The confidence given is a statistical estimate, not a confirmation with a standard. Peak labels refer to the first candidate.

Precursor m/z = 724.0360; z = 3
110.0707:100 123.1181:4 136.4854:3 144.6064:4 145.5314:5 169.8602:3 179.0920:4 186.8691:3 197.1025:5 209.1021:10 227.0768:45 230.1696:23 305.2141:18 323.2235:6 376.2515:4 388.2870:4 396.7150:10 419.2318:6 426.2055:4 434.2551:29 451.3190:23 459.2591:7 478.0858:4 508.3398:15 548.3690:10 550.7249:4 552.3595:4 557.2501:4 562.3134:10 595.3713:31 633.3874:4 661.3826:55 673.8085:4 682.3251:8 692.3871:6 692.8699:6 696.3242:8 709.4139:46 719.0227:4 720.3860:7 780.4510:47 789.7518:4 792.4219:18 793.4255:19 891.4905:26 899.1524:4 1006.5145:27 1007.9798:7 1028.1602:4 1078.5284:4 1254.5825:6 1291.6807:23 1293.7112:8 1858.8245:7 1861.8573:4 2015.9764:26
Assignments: H immonium 110.0707 | int(HA) 209.1021 | whole tag 305.2141 | b1+ 434.2551 | y1+ 451.3190 | y6++ 459.2591 | y2+ 508.3398 | b2+ 562.3134 | y3+ 595.3713 | a3+ 633.3874 | b3+ 661.3826 | y4-NH3+ 692.3871 | y4+ 709.4139 | y5+ 780.4510 | b4+ 792.4219 | b5+ 891.4905 | b6+ 1006.5145
Best candidate: (tmtpro)-EQVMVDC(cam)SHANSGK(tmtpro), near certain
Modifications: a TMTpro tag on the N-terminus, carbamidomethylation on C7 and a TMTpro tag on K14 | Chemical formula: C77[13C]14H150N22[15N]4O30S2 | Backbone bonds with an ion: 12 of 13 | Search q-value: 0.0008

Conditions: The enzyme used for digestion was trypsin. Instrument used: Orbitrap Exploris 480. Fragments with a clear isotope pattern were recalculated as singly charged ions.